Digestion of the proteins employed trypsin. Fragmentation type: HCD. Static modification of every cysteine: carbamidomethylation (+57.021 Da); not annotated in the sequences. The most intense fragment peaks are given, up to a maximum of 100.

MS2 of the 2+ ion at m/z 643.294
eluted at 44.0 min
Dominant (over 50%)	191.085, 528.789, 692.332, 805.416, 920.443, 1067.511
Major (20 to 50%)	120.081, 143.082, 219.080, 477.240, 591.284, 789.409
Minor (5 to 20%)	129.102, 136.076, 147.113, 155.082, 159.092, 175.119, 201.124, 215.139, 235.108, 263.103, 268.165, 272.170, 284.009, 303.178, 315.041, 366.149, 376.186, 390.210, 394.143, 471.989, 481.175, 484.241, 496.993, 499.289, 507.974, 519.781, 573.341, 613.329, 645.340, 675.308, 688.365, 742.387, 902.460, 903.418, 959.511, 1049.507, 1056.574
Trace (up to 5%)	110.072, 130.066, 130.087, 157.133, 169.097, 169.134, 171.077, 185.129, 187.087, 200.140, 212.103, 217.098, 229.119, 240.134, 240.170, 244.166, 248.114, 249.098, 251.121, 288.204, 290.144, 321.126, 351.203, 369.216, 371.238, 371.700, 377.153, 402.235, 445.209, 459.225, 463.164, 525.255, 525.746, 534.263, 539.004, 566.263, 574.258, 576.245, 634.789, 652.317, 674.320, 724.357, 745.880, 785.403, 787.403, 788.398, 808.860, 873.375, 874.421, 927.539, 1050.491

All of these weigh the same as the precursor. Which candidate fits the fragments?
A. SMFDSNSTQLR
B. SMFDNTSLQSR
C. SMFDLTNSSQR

Best fit: C
Matched b and y ions stand at 9 for A, 9 for B and 13 for C.

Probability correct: 99%
Assigned peaks: y1 175.12; y2 303.18; y3 390.21; y4 477.24; y5 591.28; y6 692.33; y7 805.42; y8 920.44; y9 1067.51; y9^2+ 534.26; b2 219.08; b3 366.15; b4 481.18; y5-NH3 574.26; y6-H2O 674.32; y6-NH3 675.31; y7-H2O 787.40; y8-NH3 903.42; y9-H2O 1049.51; y9-NH3 1050.49; y9-H2O^2+ 525.26; y9-NH3^2+ 525.75; b4-H2O 463.16; b5-H2O 576.25; a2 191.09; int. DL-CO 201.12; int. LT 215.14; int. DL 229.12; int. FD-CO 235.11; int. FD 263.10; int. FDL 376.19; int. MFD 394.14; imm F 120.08